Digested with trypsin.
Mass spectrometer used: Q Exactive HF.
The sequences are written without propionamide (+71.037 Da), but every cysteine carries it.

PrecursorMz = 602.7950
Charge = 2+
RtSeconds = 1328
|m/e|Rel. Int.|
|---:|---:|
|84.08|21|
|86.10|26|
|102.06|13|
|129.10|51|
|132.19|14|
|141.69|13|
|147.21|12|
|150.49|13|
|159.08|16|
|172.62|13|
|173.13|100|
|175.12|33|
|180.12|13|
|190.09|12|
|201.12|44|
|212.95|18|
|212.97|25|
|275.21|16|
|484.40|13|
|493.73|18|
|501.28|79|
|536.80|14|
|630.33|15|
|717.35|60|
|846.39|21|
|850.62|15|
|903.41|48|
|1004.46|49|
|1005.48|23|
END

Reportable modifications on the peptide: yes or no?
No modification to report.

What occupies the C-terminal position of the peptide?
Arginine (R)

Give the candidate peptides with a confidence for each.
SLTGESEPQTR
Chance of being right: 0.99

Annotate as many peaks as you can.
{"a2+": 173.13, "y4+": 501.28, "y6+": 717.35, "y9+": 1004.46, "y8+": 903.41, "b2+": 201.12, "y1+": 175.12, "L/I immonium": 86.10, "y7+": 846.39, "y9-H2O++": 493.73, "internal TG": 159.08, "E immonium": 102.06}

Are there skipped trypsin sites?
Count: 0.

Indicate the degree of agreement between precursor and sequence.
That is an error of +1.9 ppm, since the calculated m/z is 602.7938.

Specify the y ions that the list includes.
y1, y4, y6, y7, y8 and y9.

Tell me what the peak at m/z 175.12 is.
m/z 175.12 is identified as y1+, representing the last residue (R), charge 1+.